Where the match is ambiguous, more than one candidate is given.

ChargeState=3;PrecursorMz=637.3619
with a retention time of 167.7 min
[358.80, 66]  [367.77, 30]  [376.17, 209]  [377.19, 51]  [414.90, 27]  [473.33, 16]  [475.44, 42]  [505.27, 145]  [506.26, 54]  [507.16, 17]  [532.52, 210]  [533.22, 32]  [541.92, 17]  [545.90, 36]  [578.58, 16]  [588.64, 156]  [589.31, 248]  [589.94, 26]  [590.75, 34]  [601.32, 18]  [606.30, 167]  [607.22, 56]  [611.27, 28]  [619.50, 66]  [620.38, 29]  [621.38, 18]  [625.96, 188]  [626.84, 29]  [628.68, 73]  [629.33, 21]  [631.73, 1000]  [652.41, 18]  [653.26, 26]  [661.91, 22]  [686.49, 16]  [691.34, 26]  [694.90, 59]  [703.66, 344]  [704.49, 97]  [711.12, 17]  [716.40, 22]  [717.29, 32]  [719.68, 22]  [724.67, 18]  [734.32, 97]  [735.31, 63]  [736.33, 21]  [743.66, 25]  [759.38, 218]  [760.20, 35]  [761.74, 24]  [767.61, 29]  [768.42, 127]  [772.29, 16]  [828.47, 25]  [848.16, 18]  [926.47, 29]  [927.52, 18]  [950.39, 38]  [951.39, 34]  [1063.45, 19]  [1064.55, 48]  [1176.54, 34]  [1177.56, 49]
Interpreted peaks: 376.17 y1 +K[+229.1629], 505.27 y2 +E, 606.30 y3 +T, 734.32 y4 +Q, 367.77 y4++, 950.39 b6, 1063.45 b7 +L, 532.52 b7++, 1176.54 b8 +I, 588.64 b8++, 703.66 b10++ +QT, 716.40 y4-H2O, 717.29 y4-NH3, 759.38 b11-H2O++ or b11-NH3++, 631.73 precursor-H2O+++, 377.19 y1 iso1, 607.22 y3 iso1
Sequence: [+229.1629]-EFIMAELIQTEK[+229.1629] [good] / [+229.1629]-EFIMAELLQTEK[+229.1629] [speculative]
The sequence fits with Ile and with Leu.
Mods: a TMT 6/10/11-plex tag on the N-terminus and a TMT 6/10/11-plex tag on K12; Chemical formula: C81[13C]8H146N16[15N]2O25S; Backbone bonds with an ion: 6 of 11; Precursor neutral mass: 1909.064 Da; Residues whose order the peaks leave open: E1-E6

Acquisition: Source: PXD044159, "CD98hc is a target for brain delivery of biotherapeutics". The sample was sourced from Homo sapiens. Protein digestion was performed with trypsin. The fragmentation method was CID, and the measurements were made on Orbitrap Fusion. Low-resolution MS/MS; allow 0.5 m/z on fragment masses.